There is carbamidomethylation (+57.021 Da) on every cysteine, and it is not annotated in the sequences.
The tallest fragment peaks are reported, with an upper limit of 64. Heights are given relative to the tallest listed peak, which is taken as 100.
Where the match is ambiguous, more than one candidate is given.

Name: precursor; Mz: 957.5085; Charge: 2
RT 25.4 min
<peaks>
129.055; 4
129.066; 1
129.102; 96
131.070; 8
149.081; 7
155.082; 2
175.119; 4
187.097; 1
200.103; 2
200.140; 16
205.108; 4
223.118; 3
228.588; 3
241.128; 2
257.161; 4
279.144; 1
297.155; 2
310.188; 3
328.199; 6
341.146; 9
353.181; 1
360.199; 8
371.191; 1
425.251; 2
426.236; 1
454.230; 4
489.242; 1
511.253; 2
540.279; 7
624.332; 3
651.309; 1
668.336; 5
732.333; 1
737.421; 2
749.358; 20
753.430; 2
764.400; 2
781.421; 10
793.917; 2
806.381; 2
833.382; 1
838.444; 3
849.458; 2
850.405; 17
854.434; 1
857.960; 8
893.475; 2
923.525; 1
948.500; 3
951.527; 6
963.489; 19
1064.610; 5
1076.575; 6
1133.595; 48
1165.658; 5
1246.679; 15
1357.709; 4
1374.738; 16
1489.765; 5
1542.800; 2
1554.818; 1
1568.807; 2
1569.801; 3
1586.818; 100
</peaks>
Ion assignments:
y1 +R	175.12
y3 +GQ	360.20
y4 +E	489.24
y6 +PY	749.36
y7 +T	850.41
y8 +I	963.49
y9 +I	1076.58
y10 +G	1133.60
y11 +I	1246.68
y12 +Q	1374.74
y13 +D	1489.77
y14 +P	1586.82
y14++	793.92
y15++ +K	857.96
y16++ +A	893.48
b2 +AG	129.07
b3 +A	200.10
b4 +K	328.20
b5 +P	425.25
b6 +D	540.28
b7 +Q	668.34
b8 +I	781.42
b9 +G	838.44
b10 +I	951.53
b11 +I	1064.61
b12 +T	1165.66
b15 +PYE	1554.82
y6-NH3	732.33
y7-NH3	833.38
y12-NH3	1357.71
y14-H2O	1568.81
y14-NH3	1569.80
b4-H2O	310.19
b7-NH3	651.31
b8-NH3	764.40
a8	753.43
parent-H2O++	948.50
int(AK)	200.14
int(GAK)	257.16
int(PDQ)	341.15
int(PDQI)	454.23
int(PDQIG)	511.25
int(PDQIGI)	624.33
Top hit: AGAKPDQIGIITPYEGQR
Probability: 99%
Modified residues: none
Monoisotopic mass: 1913.0007 Da
Error: +0.9 ppm
Intensity explained: 73%
From protein: Regulator of nonsense transcripts 1 (UPF1, Q92900)
Residues: 794-811
Order not shown by the fragments: A1-G2, P13-Y14, G16-Q17

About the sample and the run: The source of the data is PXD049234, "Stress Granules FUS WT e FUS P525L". The specimen is from Homo sapiens. Sample conditions: material: stress granule immunoprecipitate; genotype: FUS P525L; treatment: anti-GFP pull-down (GFP-G3BP1); stress: sodium arsenite 0.5 mM. The peptides come from proteins digested with trypsin. MS/MS on Orbitrap Exploris 480, fragmentation by HCD.